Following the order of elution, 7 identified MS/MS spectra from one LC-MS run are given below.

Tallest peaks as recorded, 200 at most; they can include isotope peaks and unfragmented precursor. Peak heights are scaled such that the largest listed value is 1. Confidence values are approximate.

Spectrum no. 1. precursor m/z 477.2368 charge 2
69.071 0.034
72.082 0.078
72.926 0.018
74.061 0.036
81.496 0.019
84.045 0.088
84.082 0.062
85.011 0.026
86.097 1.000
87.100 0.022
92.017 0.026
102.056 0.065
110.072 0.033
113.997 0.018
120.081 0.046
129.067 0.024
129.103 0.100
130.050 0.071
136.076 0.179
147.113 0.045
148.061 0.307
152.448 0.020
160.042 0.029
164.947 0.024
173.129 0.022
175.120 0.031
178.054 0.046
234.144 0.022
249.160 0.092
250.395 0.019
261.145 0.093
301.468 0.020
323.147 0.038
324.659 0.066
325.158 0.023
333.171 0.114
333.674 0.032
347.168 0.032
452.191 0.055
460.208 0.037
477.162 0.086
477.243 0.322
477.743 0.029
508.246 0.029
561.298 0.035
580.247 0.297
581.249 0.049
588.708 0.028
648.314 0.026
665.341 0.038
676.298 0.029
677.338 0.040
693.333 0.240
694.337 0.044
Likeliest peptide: ANHEQIIE
Probability: 0.98
Bond coverage: 5 of 7
Annotation:
86.10 → imm(L/I)
148.06 → y1
580.25 → b5
693.33 → b6
261.15 → y2
84.05 → imm(E-18)
130.05 → y1-18
102.06 → imm(E)
452.19 → b4
581.25 → b5 isotope
694.34 → b6 isotope
323.15 → b3
665.34 → a6
110.07 → imm(H)
347.17 → b6^2+
676.30 → b6-17
87.10 → imm(L/I) isotope

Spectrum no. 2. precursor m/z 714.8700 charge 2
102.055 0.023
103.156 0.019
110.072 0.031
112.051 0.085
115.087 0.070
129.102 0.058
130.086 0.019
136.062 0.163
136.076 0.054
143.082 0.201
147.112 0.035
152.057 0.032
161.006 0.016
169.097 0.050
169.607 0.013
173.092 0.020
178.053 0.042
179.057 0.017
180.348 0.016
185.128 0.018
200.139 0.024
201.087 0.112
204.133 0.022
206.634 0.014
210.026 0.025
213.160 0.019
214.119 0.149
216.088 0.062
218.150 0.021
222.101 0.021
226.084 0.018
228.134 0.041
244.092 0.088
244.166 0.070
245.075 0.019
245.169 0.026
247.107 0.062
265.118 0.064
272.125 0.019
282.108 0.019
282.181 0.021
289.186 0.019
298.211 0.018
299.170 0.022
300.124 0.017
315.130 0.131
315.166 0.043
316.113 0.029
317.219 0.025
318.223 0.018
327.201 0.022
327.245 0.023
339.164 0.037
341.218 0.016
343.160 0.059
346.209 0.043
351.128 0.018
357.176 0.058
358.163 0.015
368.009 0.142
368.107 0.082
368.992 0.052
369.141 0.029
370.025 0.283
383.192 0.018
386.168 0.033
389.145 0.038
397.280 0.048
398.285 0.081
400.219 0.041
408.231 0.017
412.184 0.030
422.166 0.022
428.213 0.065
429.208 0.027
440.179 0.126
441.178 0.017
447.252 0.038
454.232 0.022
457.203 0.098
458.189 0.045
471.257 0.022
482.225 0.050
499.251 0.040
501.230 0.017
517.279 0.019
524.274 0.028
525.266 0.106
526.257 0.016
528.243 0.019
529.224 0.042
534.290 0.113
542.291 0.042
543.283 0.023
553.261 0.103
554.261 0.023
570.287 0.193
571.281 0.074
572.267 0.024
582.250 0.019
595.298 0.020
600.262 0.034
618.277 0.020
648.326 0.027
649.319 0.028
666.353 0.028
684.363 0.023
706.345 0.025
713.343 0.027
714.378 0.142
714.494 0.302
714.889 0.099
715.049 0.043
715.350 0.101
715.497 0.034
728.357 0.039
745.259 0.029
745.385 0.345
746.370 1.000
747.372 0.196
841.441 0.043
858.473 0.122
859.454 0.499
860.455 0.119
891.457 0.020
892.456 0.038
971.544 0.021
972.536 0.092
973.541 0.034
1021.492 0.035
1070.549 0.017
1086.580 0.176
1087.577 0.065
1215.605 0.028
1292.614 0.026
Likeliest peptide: AAAENIIPN(deam)STGAAK
Probability: 0.98
Bond coverage: 13 of 14
Annotation:
746.37 → y8
859.45 → y9
143.08 → b2
747.37 → y8 isotope
570.29 → b6
1086.58 → y11
214.12 → b3
315.13 → int. AEN
440.18 → b5-17
860.46 → y9 isotope
534.29 → y6
201.09 → int. AE
553.26 → b6-17
457.20 → b5
972.54 → y10
244.09 → int. EN
115.09 → a2
428.21 → int. AENI
1087.58 → y11 isotope
343.16 → b4
129.10 → y1-18
357.18 → int. ENI
458.19 → int. PN(deam)STG
315.17 → a4
346.21 → y4
841.44 → y9-18
529.22 → int. PN(deam)STGA
542.29 → a6
228.13 → int. NI
728.36 → y8-18
447.25 → y5
339.16 → int. ENI-18
147.11 → y1
973.54 → y10 isotope
386.17 → int. AAEN
666.35 → b7-17
1215.61 → y12
649.32 → y7
429.21 → a5
200.14 → y2-18
102.06 → imm(E)
554.26 → b6-17 isotope
218.15 → y2
173.09 → int. AE-28
289.19 → y3
272.13 → int. AAE
130.09 → y1-17
226.08 → int. EN-18
441.18 → b5-17 isotope
341.22 → int. NII

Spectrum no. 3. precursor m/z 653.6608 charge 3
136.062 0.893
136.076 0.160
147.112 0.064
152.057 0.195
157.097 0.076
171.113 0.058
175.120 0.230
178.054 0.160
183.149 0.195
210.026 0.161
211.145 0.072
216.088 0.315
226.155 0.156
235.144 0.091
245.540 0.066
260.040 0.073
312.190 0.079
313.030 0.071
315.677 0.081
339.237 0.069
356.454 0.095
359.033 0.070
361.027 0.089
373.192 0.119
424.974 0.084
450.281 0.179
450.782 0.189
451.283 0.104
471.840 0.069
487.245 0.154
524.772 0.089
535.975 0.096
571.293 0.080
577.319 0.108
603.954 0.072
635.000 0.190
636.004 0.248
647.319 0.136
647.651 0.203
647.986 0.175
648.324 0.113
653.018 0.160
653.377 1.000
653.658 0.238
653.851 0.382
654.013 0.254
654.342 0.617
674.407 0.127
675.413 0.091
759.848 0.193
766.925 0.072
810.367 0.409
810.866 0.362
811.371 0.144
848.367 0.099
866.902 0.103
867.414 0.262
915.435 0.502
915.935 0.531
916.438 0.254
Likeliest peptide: KPITATEEDLDDNNRAR at M+1
Probability: 0.99
Bond coverage: 8 of 16
Annotation:
915.94 → y16^2+ isotope
915.44 → y16^2+
810.37 → y14^2+
810.87 → y14^2+ isotope
916.44 → y16^2+ 2nd isotope
175.12 → y1
647.65 → precursor-17^3+
759.85 → y13^2+
647.99 → precursor-17^3+ isotope
226.16 → b2
487.25 → y8^2+
811.37 → y14^2+ 2nd isotope
647.32 → precursor-18^3+
373.19 → y6^2+
648.32 → precursor-17^3+ 2nd isotope
866.90 → y15^2+
315.68 → y5^2+
312.19 → int. PIT
339.24 → b3

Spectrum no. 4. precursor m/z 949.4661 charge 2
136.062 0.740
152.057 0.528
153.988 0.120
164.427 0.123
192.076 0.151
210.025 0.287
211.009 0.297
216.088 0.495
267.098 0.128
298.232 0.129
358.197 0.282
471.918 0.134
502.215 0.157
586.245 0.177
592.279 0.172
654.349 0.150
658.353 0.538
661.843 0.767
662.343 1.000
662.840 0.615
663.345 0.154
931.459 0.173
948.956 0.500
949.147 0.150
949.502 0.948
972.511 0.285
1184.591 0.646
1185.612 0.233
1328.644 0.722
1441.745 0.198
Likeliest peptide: SGPSQLGSPDSAGVPESVAR
Probability: 0.90
Bond coverage: 4 of 19
Annotation:
1328.64 → y14
1184.59 → y12
658.35 → y6
972.51 → y10

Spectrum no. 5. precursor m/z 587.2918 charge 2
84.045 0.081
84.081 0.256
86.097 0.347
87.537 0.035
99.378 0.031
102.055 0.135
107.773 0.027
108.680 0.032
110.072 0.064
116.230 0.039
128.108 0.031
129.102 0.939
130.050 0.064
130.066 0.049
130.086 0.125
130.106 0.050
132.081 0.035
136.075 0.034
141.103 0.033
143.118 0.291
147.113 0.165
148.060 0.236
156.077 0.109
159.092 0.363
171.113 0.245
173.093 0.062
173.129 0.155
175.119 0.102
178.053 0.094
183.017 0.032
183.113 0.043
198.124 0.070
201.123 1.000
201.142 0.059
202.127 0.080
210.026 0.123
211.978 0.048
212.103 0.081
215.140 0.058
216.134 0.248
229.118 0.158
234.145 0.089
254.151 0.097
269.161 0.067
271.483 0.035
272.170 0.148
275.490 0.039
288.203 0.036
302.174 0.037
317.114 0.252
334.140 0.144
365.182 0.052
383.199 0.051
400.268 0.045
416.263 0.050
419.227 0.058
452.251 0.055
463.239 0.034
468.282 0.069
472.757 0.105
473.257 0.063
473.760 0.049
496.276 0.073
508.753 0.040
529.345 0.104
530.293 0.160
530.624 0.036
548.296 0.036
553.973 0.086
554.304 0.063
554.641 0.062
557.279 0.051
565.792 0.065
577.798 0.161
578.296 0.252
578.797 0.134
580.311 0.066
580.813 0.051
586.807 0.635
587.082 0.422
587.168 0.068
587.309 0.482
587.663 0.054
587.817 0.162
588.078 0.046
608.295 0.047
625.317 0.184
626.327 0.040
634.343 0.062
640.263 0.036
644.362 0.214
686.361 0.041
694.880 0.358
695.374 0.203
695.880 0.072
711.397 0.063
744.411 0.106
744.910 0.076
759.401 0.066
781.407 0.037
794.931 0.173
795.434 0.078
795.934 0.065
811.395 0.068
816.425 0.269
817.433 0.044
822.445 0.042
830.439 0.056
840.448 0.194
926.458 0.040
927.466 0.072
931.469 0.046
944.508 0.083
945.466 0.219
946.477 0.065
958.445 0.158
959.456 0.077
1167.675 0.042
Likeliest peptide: DIEGN(deam)DIQLR
Probability: 0.98
Bond coverage: 7 of 9
Annotation:
201.12 → a2
86.10 → imm(L/I)
816.43 → y7
945.47 → y8
229.12 → b2
102.06 → imm(E)
529.35 → y4
175.12 → y1
84.05 → imm(E-18)
202.13 → a2 isotope
759.40 → y6
946.48 → y8 isotope
416.26 → y3
817.43 → y7 isotope
288.20 → y2

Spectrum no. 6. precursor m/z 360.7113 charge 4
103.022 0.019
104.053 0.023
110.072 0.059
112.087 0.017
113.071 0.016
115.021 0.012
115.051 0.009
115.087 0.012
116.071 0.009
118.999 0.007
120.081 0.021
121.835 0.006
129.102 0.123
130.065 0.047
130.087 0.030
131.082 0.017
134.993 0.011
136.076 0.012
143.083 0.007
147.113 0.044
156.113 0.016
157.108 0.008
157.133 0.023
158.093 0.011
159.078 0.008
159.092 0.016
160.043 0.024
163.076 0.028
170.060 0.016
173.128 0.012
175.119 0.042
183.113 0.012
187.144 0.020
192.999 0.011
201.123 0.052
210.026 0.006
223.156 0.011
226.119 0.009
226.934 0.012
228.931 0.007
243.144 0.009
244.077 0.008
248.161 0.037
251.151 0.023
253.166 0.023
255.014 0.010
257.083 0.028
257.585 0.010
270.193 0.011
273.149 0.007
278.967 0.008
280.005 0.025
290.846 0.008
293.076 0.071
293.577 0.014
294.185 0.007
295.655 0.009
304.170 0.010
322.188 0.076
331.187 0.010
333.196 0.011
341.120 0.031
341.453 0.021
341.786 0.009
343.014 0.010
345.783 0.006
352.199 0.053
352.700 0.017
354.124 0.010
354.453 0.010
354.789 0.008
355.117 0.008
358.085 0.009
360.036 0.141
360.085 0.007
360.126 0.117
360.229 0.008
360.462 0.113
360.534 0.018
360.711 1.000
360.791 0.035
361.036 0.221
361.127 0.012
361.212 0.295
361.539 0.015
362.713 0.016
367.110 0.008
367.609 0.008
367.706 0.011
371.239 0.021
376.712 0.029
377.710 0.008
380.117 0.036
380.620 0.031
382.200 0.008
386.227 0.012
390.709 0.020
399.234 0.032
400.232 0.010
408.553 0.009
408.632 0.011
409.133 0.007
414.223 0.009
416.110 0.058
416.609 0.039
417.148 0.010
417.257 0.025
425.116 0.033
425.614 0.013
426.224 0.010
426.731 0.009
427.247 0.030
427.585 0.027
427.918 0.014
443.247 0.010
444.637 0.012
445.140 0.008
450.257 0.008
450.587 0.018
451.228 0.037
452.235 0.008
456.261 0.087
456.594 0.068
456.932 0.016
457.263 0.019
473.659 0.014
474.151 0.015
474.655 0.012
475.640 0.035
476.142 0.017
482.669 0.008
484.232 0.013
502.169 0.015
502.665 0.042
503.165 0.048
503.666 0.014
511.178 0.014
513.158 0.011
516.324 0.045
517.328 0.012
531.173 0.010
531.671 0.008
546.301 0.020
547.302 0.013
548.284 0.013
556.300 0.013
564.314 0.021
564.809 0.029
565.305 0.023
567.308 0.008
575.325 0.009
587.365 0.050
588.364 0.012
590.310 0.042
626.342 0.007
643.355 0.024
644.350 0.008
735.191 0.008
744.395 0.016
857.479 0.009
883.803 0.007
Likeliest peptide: ASLRQGTHAVKNR at M+2
Probability: 0.90
Bond coverage: 8 of 12
Annotation:
456.26 → y12^3+
456.59 → y12^3+ isotope
110.07 → imm(H)
587.37 → y5
516.32 → y4
175.12 → y1
427.25 → y11^3+
427.59 → y11^3+ isotope
417.26 → y3
457.26 → y12^3+ 3rd isotope
131.08 → a2
112.09 → imm(R-17)
456.93 → y12^3+ 2nd isotope
362.71 → y6^2+
427.92 → y11^3+ 2nd isotope
588.36 → y5 isotope
517.33 → y4 isotope
158.09 → y1-17
400.23 → y3-17
426.22 → b8^2+
575.33 → b11^2+
159.08 → b2
157.11 → y1-18
294.19 → y5^2+

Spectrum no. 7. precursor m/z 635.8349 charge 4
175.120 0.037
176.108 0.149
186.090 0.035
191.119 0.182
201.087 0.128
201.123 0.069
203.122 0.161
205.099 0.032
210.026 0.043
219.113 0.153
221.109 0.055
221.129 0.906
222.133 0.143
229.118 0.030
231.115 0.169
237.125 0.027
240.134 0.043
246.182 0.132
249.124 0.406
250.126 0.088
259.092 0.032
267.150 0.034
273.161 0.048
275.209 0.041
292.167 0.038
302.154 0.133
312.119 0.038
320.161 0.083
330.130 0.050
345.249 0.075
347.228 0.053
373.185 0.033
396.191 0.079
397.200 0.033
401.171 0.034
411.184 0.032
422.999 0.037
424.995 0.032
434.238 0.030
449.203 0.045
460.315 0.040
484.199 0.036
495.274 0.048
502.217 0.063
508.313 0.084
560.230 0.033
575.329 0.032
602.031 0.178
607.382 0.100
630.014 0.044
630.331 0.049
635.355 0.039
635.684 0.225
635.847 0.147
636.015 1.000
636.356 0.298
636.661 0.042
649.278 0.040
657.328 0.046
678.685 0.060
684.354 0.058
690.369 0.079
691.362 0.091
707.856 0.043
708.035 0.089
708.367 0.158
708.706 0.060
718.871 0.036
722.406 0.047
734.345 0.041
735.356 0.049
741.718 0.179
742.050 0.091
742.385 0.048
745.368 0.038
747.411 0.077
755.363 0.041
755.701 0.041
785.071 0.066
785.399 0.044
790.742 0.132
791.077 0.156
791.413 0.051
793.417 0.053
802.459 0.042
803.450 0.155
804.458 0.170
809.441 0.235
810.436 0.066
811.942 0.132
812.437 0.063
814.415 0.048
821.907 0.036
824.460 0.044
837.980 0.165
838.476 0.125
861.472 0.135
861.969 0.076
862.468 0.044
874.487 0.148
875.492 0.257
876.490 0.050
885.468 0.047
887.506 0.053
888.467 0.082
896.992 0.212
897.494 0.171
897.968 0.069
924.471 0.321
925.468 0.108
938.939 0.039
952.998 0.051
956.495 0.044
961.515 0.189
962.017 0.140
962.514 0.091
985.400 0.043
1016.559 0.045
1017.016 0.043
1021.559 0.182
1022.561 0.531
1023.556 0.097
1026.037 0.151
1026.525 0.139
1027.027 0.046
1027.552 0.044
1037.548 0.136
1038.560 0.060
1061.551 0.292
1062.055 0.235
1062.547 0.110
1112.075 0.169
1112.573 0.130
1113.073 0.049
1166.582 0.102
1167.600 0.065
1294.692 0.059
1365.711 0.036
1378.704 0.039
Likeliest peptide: VAFTAEEAVEKAKELN(deam)SDVYVVK
Probability: 0.99
Bond coverage: 21 of 22
Annotation:
924.47 → y8
1061.55 → y19^2+
1062.06 → y19^2+ isotope
809.44 → y7
896.99 → y16^2+
961.52 → y17^2+
741.72 → y20^3+
897.49 → y16^2+ isotope
1112.08 → y20^2+
708.37 → y19^3+ isotope
791.08 → y21^3+ isotope
1026.04 → y18^2+
962.02 → y17^2+ isotope
1037.55 → y9
861.47 → y15^2+
790.74 → y21^3+
246.18 → y2
811.94 → y14^2+
1112.57 → y20^2+ isotope
925.47 → y8 isotope
1166.58 → y10
607.38 → y5
962.51 → y17^2+ 2nd isotope
742.05 → y20^3+ isotope
708.04 → y19^3+
508.31 → y4
320.16 → int. AFT
888.47 → y16-17^2+
747.41 → y13^2+
861.97 → y15^2+ isotope
345.25 → y3
812.44 → y14^2+ isotope
1038.56 → y9 isotope
708.71 → y19^3+ 2nd isotope
1294.69 → y11
684.35 → y18^3+
791.41 → y21^3+ 2nd isotope
953.00 → y17-17^2+
330.13 → int. AEE
1113.07 → y20^2+ 2nd isotope
814.42 → y22^3+
742.39 → y20^3+ 2nd isotope
722.41 → y6
449.20 → int. FTAE
862.47 → y15^2+ 2nd isotope
1017.02 → b19^2+
312.12 → int. AEE-18
1365.71 → y12

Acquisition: The sample is from Staphylococcus aureus. The sample: material: cytoplasmic proteins; method: label-free nanoLC-MS/MS. Protein digestion was performed with trypsin.